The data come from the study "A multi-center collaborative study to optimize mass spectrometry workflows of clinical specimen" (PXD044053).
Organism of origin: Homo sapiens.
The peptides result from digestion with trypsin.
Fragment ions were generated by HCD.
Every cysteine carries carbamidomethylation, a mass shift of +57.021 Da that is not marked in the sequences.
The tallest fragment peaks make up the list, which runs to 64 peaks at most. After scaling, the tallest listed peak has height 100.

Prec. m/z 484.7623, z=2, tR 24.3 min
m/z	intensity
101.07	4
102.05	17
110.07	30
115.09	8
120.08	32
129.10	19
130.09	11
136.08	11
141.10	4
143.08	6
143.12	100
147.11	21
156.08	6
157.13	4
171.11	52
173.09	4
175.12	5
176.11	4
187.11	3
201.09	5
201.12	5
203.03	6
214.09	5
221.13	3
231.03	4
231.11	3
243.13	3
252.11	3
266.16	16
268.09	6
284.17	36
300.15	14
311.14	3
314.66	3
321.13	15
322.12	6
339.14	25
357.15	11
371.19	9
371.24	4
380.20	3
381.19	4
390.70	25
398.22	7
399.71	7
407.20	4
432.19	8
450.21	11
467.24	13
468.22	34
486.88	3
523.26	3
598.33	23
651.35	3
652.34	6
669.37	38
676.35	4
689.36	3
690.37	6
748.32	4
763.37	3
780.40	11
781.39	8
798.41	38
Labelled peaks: 102.05 [imm E]; 110.07 [imm H]; 129.10 [y1-H2O]; 130.09 [y1-NH3]; 143.12 [a2]; 147.11 [y1]; 171.11 [b2]; 173.09 [int. EA-CO]; 201.09 [int. EA]; 201.12 [int. IS]; 243.13 [int. LE]; 252.11 [int. NH]; 266.16 [y2-H2O]; 284.17 [y2]; 300.15 [b3]; 321.13 [int. SNH-H2O]; 339.14 [int. SNH]; 371.19 [b4]; 381.19 [y3-NH3]; 390.70 [y7-H2O++]; 398.22 [y3]; 399.71 [y7++]; 467.24 [y4-H2O]; 468.22 [y4-NH3]; 598.33 [y5]; 651.35 [y6-H2O]; 652.34 [y6-NH3]; 669.37 [y6]; 780.40 [y7-H2O]; 798.41 [y7]
Putative peptide: GLEAISNHK [0.99]
Intensity explained: 75%; Backbone bonds with an ion: 6 of 8; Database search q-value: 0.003; Specificity: one end was not made by the enzyme